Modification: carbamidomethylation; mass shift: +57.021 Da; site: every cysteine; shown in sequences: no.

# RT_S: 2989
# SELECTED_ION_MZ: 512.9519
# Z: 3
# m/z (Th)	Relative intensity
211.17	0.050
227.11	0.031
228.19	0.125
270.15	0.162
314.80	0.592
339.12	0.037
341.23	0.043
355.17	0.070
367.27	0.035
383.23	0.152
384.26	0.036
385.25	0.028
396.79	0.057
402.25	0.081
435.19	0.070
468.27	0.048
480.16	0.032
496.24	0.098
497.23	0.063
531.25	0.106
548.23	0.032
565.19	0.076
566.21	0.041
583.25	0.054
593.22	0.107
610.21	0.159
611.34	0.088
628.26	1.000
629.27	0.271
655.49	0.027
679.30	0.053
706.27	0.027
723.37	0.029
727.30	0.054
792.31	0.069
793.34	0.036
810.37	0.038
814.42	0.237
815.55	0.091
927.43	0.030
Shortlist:
  LNPGDLISVPENIR - confident, 99%
Theoretical neutral mass: 1535.8308 Da | Error: +2.0 ppm | Bond coverage: 8 of 13 | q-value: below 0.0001 | Protein's organism: Bacillus subtilis | Neutral mass: 1535.834 Da | Order not fixed by the main ion series: L1-N2, P3-D5, N12-R14
Peak identities: 211.17 (b(2)-NH3+), 228.19 (b(2)+), 270.15 (y(2)-H2O+), 314.80 (y(5)++), 396.79 (b(8)-H2O++), 402.25 (y(3)+), 480.16 (b(5)-NH3+), 497.23 (b(5)+), 531.25 (y(4)+), 593.22 (b(6)-NH3+), 610.21 (b(6)+), 628.26 (y(5)+), 629.27 (y(5)+ isotope), 655.49 (y(12)++), 723.37 (b(7)+), 727.30 (y(6)+), 810.37 (b(8)+), 814.42 (y(7)+), 815.55 (y(7)+ isotope), 927.43 (y(8)+)

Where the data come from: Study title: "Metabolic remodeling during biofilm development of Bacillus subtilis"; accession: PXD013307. Sample from Bacillus subtilis subsp. subtilis NCIB 3610 = ATCC 6051 = DSM 10. Experimental condition: strain: NCIB 3610; material: pellicle biofilm cells; time: 28 h. The digesting enzyme was trypsin. The fragmentation method was HCD. Fragment m/z values are accurate only to about 0.5.